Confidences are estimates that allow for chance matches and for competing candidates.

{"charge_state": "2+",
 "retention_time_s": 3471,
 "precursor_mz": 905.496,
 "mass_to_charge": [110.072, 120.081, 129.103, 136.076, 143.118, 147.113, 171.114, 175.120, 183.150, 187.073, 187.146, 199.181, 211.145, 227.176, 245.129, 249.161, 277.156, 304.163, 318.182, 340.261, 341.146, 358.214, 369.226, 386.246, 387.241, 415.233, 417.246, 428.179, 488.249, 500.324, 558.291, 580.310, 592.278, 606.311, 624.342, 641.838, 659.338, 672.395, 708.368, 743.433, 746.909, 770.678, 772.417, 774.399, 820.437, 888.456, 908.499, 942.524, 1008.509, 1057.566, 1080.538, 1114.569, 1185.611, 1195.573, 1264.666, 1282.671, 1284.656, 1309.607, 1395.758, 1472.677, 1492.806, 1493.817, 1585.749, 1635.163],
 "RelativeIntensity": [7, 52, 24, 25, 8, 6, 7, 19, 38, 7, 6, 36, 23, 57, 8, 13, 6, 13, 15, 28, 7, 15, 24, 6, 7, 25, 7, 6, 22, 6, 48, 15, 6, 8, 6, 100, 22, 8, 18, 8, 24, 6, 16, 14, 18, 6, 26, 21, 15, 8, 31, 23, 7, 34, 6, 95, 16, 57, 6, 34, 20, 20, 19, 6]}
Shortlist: {"GIFPLPAGDGLLTPDAQK": "99%"}
Modified residues: none; Molecular formula: C83H132N20O25; Monoisotopic mass: 1808.9672 Da; Source protein: C-Jun-amino-terminal kinase-interacting protein 4 (SPAG9, O60271); Position in protein: 205-222; Organism: Homo sapiens
What each peak is:
y1	147.113
y5	558.291
y6	659.338
y7	772.417
y9	942.524
y10	1057.566
y11	1114.569
y12	1185.611
y13	1282.671
y13++	641.838
y14	1395.758
y15	1492.806
y15++	746.909
y16++	820.437
b2	171.114
b3	318.182
b4	415.233
y1-H2O	129.103
y13-H2O	1264.666
a2	143.118
a4	387.241
int PL-CO	183.150
int DA	187.073
int PL	211.145
int FP	245.129
int PAGD	341.146
int IFP	358.214
immonium F	120.081
y15 iso1	1493.817
Likely also present: LILYNDGDSLQYIER, 2+, precursor 906.47. Ions: y1 175.120, b2 227.176, y2 304.163, b3 340.261, y3 417.246, y4 580.310, y5 708.368, y9 1080.538, y11 1309.607, y12 1472.677, y13 1585.749

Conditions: Organism(s): Homo sapiens. Fragmentation = HCD.